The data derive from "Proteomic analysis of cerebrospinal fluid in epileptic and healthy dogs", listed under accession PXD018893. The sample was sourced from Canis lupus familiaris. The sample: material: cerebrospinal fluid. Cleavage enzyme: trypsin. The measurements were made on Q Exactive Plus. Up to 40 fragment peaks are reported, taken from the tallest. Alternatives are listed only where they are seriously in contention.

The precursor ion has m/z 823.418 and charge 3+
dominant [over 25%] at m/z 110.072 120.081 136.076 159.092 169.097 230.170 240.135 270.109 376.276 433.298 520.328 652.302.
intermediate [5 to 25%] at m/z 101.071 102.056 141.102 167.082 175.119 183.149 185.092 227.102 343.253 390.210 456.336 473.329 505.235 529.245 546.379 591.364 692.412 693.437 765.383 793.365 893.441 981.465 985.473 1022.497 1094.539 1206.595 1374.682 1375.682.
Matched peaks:
* 101.071 = a2
* 102.056 = E immonium
* 110.072 = H immonium
* 120.081 = F immonium
* 175.119 = y1
* 240.135 = int. PAA
* 390.210 = y3
* 505.235 = y4
* 652.302 = y5
* 765.383 = y6
* 893.441 = y7
* 981.465 = b10
* 1022.497 = y8
* 1094.539 = b11
* 1206.595 = y10
* 1374.682 = y12
* 1375.682 = y12 isotope
Matches:
* GAHTLDLSGELPAALEQIFDSQR: 90%
Modified residues: none; Elemental formula: C107H170N30O37; Theoretical neutral mass: 2467.2343 Da; Bonds covered: 10 of 22; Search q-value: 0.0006; Protein's organism: Canis lupus; Measured neutral mass: 2467.232 Da